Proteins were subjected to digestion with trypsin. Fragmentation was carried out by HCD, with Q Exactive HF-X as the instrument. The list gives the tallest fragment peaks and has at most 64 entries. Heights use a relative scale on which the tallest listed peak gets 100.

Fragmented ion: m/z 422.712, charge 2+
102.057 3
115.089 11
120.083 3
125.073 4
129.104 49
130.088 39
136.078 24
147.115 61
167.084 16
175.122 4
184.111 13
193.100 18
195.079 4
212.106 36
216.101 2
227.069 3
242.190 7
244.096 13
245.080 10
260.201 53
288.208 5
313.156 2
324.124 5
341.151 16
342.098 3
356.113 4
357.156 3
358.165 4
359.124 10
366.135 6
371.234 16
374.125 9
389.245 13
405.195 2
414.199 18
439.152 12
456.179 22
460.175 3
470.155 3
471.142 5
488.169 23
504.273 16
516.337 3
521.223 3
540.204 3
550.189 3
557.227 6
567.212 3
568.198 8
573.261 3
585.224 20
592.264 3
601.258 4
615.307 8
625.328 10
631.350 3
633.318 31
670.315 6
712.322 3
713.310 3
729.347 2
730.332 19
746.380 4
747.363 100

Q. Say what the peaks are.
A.
147.115: y1
260.201: y2
389.245: y3
504.273: y4
633.318: y5
747.363: y6
212.106: b2
341.151: b3
456.179: b4
585.224: b5
129.104: y1-18
130.088: y1-17
242.190: y2-18
371.234: y3-18
615.307: y5-18
729.347: y6-18
730.332: y6-17
195.079: b2-17
324.124: b3-17
439.152: b4-17
567.212: b5-18
568.198: b5-17
184.111: a2
313.156: a3
557.227: a5
414.199: precursor-17^2+
216.101: internal NE-28
227.069: internal ED-18
244.096: internal NE
245.080: internal ED
356.113: internal EDE-18
358.165: internal DEL
359.124: internal NED
374.125: internal EDE
488.169: internal NEDE
102.057: imm(E)

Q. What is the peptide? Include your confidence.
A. PNEDELK, probability 99%